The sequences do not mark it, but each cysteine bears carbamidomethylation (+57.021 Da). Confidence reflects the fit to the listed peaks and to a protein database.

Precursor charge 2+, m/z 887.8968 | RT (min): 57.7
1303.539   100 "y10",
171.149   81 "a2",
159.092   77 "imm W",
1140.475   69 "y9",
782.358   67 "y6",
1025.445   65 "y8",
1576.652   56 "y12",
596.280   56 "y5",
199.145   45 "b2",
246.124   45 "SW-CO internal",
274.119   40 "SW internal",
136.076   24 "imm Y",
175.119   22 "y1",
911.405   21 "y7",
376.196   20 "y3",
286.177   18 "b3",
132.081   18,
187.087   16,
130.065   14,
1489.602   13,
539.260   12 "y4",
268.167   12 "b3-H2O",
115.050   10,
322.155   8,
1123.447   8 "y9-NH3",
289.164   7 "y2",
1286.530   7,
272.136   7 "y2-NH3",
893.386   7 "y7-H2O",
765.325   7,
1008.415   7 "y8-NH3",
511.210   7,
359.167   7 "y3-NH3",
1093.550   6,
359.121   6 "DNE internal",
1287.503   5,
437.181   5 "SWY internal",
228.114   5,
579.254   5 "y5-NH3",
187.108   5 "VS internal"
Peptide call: VVSWYDNEWGYSNR, 99%
Molecular formula: C81H107N21O25
Monoisotopic mass: 1773.7747 Da
Precursor mass error: +2.4 ppm
Residues whose order the peaks leave open: none

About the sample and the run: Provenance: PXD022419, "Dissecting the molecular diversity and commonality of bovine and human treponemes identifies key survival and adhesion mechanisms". Comparative genomics of bovine digital dermatitis treponemes, human treponemes and a bovine gastrointestinal treponeme, supported by shotgun proteomics of the sequenced strains grown in routine culture. Proteomes were used to confirm expression of genes unique to bovine strains, such as the phosphate utilisation cluster and the mannuronic acid sugar pathway. Experimental condition: material: cell pellet. The digesting enzyme was trypsin. Acquired on Q Exactive.